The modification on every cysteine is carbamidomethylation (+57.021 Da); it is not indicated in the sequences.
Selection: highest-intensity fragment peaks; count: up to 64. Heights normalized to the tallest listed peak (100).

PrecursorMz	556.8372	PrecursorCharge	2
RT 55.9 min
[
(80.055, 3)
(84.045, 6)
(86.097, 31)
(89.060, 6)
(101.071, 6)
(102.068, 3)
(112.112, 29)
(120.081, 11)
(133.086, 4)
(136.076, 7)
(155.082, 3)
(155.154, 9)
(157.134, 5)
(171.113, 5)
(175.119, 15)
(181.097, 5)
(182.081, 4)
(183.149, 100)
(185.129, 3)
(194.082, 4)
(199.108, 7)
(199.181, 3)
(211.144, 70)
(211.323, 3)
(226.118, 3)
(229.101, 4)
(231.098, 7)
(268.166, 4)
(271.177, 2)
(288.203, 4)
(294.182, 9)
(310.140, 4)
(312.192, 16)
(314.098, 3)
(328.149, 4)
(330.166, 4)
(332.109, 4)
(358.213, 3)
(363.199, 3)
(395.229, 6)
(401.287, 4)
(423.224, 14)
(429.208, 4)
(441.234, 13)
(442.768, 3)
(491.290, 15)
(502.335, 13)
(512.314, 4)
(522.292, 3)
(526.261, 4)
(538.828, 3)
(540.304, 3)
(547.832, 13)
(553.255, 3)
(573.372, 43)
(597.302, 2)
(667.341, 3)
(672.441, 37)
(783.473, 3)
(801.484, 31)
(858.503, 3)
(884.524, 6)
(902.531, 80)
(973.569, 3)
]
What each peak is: 175.119 is y1, 288.203 is y2, 401.287 is y3, 502.335 is y4, 573.372 is y5, 672.441 is y6, 801.484 is y7, 902.531 is y8, 973.569 is y9, 211.144 is b2, 312.192 is b3, 441.234 is b4, 540.304 is b5, 271.177 is y2-17, 783.473 is y7-18, 884.524 is y8-18, 442.768 is y8-18^2, 294.182 is b3-18, 423.224 is b4-18, 522.292 is b5-18, 112.112 is a1, 183.149 is a2, 547.832 is precursor-18^2, 171.113 is internal-VA, 231.098 is internal-TE, 330.166 is internal-TEV, 84.045 is imm E-18, 86.097 is imm L/I
Proposed peptides:
  [Delta:H(2)C(2)]-LATEVATILR | good
Mods: an acetaldehyde adduct on the N-terminus
Error: -0.2 ppm
Matched intensity: 78%
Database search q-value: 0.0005
Source protein: Large ribosomal subunit protein uL13 (rplM, P73294)
Location: 29-38
Species: Synechocystis sp.
Precursor neutral mass: 1111.660 Da
Residues whose order the peaks leave open: none

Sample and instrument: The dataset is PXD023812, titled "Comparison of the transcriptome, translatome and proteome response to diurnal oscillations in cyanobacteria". Sample species: Synechocystis sp. PCC 6803 substr. GT-I. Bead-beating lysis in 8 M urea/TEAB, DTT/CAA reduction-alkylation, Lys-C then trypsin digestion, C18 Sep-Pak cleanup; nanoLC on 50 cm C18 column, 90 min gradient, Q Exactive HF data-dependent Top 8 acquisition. The sample: strain: PCC 6803 substrain GT-I; material: cells; medium: BG-11; setting: turbidostat photobioreactor, artificial day-night light regime, 7% CO2. The proteins underwent trypsin digestion. MS instrument: Q Exactive HF | fragmentation: HCD.